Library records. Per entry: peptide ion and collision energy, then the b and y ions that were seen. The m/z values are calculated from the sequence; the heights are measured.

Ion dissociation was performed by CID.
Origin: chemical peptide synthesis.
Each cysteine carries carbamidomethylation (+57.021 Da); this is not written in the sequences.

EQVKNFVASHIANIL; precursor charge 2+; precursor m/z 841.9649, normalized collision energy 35
Peak: 258.108, Intensity: 10 b2
Peak: 357.177, Intensity: 30 b3
Peak: 359.229, Intensity: 10 y3
Peak: 384.224, Intensity: 20 y7++
Peak: 423.229, Intensity: 20 b7++
Peak: 430.266, Intensity: 20 y4
Peak: 469.277, Intensity: 30 y9++
Peak: 485.272, Intensity: 30 b4
Peak: 502.264, Intensity: 20 b9++
Peak: 542.811, Intensity: 20 y10++
Peak: 543.350, Intensity: 30 y5
Peak: 570.793, Intensity: 50 b10++
Peak: 599.315, Intensity: 30 b5
Peak: 627.336, Intensity: 60 b11++
Peak: 662.854, Intensity: 70 b12++
Peak: 663.880, Intensity: 30 y12++
Peak: 680.409, Intensity: 70 y6
Peak: 713.414, Intensity: 180 y13++
Peak: 719.875, Intensity: 300 b13++
Peak: 746.383, Intensity: 60 b6
Peak: 767.441, Intensity: 519 y7
Peak: 776.418, Intensity: 999 b14++
Peak: 916.489, Intensity: 30 b8
Peak: 937.547, Intensity: 50 y9
Peak: 1003.521, Intensity: 30 b9
Peak: 1084.615, Intensity: 40 y10
Peak: 1140.580, Intensity: 60 b10
Peak: 1198.658, Intensity: 70 y11
Peak: 1253.664, Intensity: 80 b11
Peak: 1324.701, Intensity: 50 b12
Peak: 1326.753, Intensity: 20 y12

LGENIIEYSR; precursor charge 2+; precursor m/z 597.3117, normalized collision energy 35
Peak: 262.151, Intensity: 60 y2
Peak: 300.155, Intensity: 30 b3
Peak: 414.198, Intensity: 70 b4
Peak: 425.214, Intensity: 210 y3
Peak: 512.259, Intensity: 40 y8++
Peak: 527.282, Intensity: 280 b5
Peak: 554.257, Intensity: 430 y4
Peak: 640.366, Intensity: 110 b6
Peak: 667.341, Intensity: 999 y5
Peak: 769.409, Intensity: 70 b7
Peak: 780.425, Intensity: 130 y6
Peak: 894.468, Intensity: 150 y7
Peak: 932.472, Intensity: 30 b8
Peak: 1019.504, Intensity: 10 b9
Peak: 1023.511, Intensity: 40 y8
Peak: 1080.532, Intensity: 60 y9

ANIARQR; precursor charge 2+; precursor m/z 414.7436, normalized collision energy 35
Peak: 175.119, Intensity: 884 y1
Peak: 186.087, Intensity: 999 b2
Peak: 265.662, Intensity: 98 y4++
Peak: 299.171, Intensity: 295 b3
Peak: 303.178, Intensity: 524 y2
Peak: 322.204, Intensity: 360 y5++
Peak: 327.688, Intensity: 82 b6++
Peak: 370.208, Intensity: 311 b4
Peak: 379.225, Intensity: 328 y6++
Peak: 459.279, Intensity: 115 y3
Peak: 526.310, Intensity: 344 b5
Peak: 530.316, Intensity: 229 y4
Peak: 643.400, Intensity: 82 y5
Peak: 654.368, Intensity: 950 b6

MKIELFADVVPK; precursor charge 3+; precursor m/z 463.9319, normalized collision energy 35
Peak: 147.113, Intensity: 20 y1
Peak: 187.117, Intensity: 90 b3++
Peak: 221.655, Intensity: 10 y4++
Peak: 244.166, Intensity: 280 y2
Peak: 260.143, Intensity: 50 b2
Peak: 279.168, Intensity: 90 y5++
Peak: 308.180, Intensity: 130 b5++
Peak: 314.687, Intensity: 340 y6++
Peak: 343.234, Intensity: 340 y3
Peak: 373.227, Intensity: 70 b3
Peak: 381.715, Intensity: 569 b6++
Peak: 388.221, Intensity: 589 y7++
Peak: 417.233, Intensity: 470 b7++
Peak: 442.302, Intensity: 290 y4
Peak: 444.763, Intensity: 270 y8++
Peak: 474.747, Intensity: 90 b8++
Peak: 502.269, Intensity: 100 b4
Peak: 524.281, Intensity: 190 b9++
Peak: 557.329, Intensity: 759 y5
Peak: 565.826, Intensity: 70 y10++
Peak: 573.815, Intensity: 120 b10++
Peak: 615.353, Intensity: 300 b5
Peak: 622.341, Intensity: 20 b11++
Peak: 628.366, Intensity: 999 y6
Peak: 629.874, Intensity: 589 y11++
Peak: 762.422, Intensity: 280 b6
Peak: 775.435, Intensity: 150 y7
Peak: 833.459, Intensity: 80 b7
Peak: 888.519, Intensity: 20 y8
Peak: 948.486, Intensity: 40 b8
Peak: 1047.554, Intensity: 30 b9

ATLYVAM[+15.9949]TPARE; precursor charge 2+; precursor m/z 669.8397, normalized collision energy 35
Peak: 286.176, Intensity: 40 b3
Peak: 304.162, Intensity: 70 y2
Peak: 360.671, Intensity: 10 y6++
Peak: 375.199, Intensity: 30 y3
Peak: 396.189, Intensity: 10 y7++
Peak: 445.724, Intensity: 20 y8++
Peak: 449.239, Intensity: 160 b4
Peak: 472.251, Intensity: 619 y4
Peak: 527.255, Intensity: 140 y9++
Peak: 548.308, Intensity: 280 b5
Peak: 573.299, Intensity: 450 y5
Peak: 583.797, Intensity: 360 y10++
Peak: 596.313, Intensity: 599 b11++
Peak: 619.345, Intensity: 210 b6
Peak: 634.321, Intensity: 80 y11++
Peak: 720.334, Intensity: 320 y6
Peak: 766.380, Intensity: 210 b7
Peak: 791.372, Intensity: 999 y7
Peak: 867.428, Intensity: 300 b8
Peak: 890.440, Intensity: 559 y8
Peak: 964.481, Intensity: 20 b9
Peak: 1035.518, Intensity: 100 b10
Peak: 1053.503, Intensity: 260 y9
Peak: 1166.587, Intensity: 30 y10
Peak: 1191.619, Intensity: 20 b11

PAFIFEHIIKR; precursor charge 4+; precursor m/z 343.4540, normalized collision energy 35
Peak: 169.097, Intensity: 50 b2
Peak: 175.119, Intensity: 40 y1
Peak: 222.818, Intensity: 100 y5+++
Peak: 265.195, Intensity: 30 y4++
Peak: 265.833, Intensity: 30 y6+++
Peak: 303.214, Intensity: 50 y2
Peak: 314.855, Intensity: 370 y7+++
Peak: 316.166, Intensity: 200 b3
Peak: 333.724, Intensity: 300 y5++
Peak: 398.245, Intensity: 679 y6++
Peak: 399.566, Intensity: 50 b10+++
Peak: 401.573, Intensity: 190 y9+++
Peak: 416.298, Intensity: 40 y3
Peak: 421.713, Intensity: 10 b7++
Peak: 425.252, Intensity: 60 y10+++
Peak: 429.250, Intensity: 280 b4
Peak: 471.780, Intensity: 999 y7++
Peak: 478.255, Intensity: 20 b8++
Peak: 528.322, Intensity: 90 y8++
Peak: 529.382, Intensity: 60 y4
Peak: 576.318, Intensity: 30 b5
Peak: 601.856, Intensity: 10 y9++

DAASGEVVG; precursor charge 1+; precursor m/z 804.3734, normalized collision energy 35
Peak: 531.205, Intensity: 90 b6
Peak: 547.272, Intensity: 30 y6
Peak: 618.309, Intensity: 40 y7
Peak: 630.273, Intensity: 569 b7
Peak: 729.341, Intensity: 999 b8

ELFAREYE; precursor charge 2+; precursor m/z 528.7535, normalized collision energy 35
Peak: 243.134, Intensity: 300 b2
Peak: 298.637, Intensity: 100 y4++
Peak: 311.124, Intensity: 999 y2
Peak: 373.695, Intensity: 250 b6++
Peak: 390.202, Intensity: 300 b3
Peak: 407.690, Intensity: 500 y6++
Peak: 440.166, Intensity: 250 y3
Peak: 464.232, Intensity: 749 y7++
Peak: 596.267, Intensity: 949 y4
Peak: 667.305, Intensity: 500 y5
Peak: 746.383, Intensity: 300 b6
Peak: 814.373, Intensity: 649 y6
Peak: 909.446, Intensity: 150 b7

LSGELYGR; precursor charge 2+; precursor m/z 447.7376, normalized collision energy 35
Peak: 201.123, Intensity: 330 b2
Peak: 232.140, Intensity: 130 y2
Peak: 347.680, Intensity: 30 y6++
Peak: 387.187, Intensity: 230 b4
Peak: 391.196, Intensity: 20 y7++
Peak: 395.204, Intensity: 380 y3
Peak: 500.271, Intensity: 140 b5
Peak: 508.288, Intensity: 400 y4
Peak: 637.330, Intensity: 70 y5
Peak: 663.335, Intensity: 70 b6
Peak: 694.352, Intensity: 999 y6
Peak: 781.384, Intensity: 280 y7

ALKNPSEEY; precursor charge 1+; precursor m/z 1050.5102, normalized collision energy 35
Peak: 313.223, Intensity: 20 b3
Peak: 427.266, Intensity: 380 b4
Peak: 440.166, Intensity: 10 y3
Peak: 524.319, Intensity: 20 b5
Peak: 527.198, Intensity: 20 y4
Peak: 611.351, Intensity: 40 b6
Peak: 624.251, Intensity: 999 y5
Peak: 738.294, Intensity: 509 y6
Peak: 740.394, Intensity: 380 b7
Peak: 866.389, Intensity: 539 y7
Peak: 869.436, Intensity: 919 b8
Peak: 979.473, Intensity: 30 y8

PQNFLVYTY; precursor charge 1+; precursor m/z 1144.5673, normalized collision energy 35
Peak: 340.162, Intensity: 110 b3
Peak: 446.192, Intensity: 20 y3
Peak: 487.230, Intensity: 340 b4
Peak: 600.314, Intensity: 380 b5
Peak: 658.345, Intensity: 10 y5
Peak: 699.382, Intensity: 999 b6
Peak: 805.413, Intensity: 40 y6
Peak: 862.446, Intensity: 759 b7
Peak: 919.456, Intensity: 60 y7
Peak: 963.493, Intensity: 579 b8